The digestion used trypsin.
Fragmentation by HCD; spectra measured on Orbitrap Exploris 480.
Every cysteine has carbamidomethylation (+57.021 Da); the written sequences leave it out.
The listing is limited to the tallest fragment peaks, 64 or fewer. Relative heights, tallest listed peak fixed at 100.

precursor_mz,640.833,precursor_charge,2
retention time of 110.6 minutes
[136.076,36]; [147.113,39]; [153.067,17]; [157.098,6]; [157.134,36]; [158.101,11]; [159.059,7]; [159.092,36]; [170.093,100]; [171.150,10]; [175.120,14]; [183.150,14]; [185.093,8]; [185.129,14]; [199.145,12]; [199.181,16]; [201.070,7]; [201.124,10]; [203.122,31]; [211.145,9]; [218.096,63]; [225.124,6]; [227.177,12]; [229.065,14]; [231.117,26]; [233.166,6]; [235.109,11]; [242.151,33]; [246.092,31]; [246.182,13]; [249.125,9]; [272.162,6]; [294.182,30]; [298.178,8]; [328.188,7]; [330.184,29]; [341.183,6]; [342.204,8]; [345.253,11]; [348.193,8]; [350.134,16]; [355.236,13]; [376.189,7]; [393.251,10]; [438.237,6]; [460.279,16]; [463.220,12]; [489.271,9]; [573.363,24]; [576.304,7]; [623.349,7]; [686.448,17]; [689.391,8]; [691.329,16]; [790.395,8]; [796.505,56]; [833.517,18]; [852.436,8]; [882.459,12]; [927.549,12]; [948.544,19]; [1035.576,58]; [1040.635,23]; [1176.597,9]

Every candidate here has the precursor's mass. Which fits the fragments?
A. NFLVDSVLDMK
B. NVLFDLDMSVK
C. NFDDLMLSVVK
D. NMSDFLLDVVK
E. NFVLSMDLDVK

Candidate D.

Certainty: confident
Explained peaks:
218.096	a2
1035.576	y9
147.113	y1
246.092	b2
573.363	y5
948.544	y8
833.517	y7
686.448	y6
460.279	y4
350.134	int. SDF
229.065	b2-NH3
246.182	y2
463.220	int. SDFL
345.253	y3
489.271	int. DFLL
342.204	int. LLD
328.188	int. LDV
376.189	int. DFL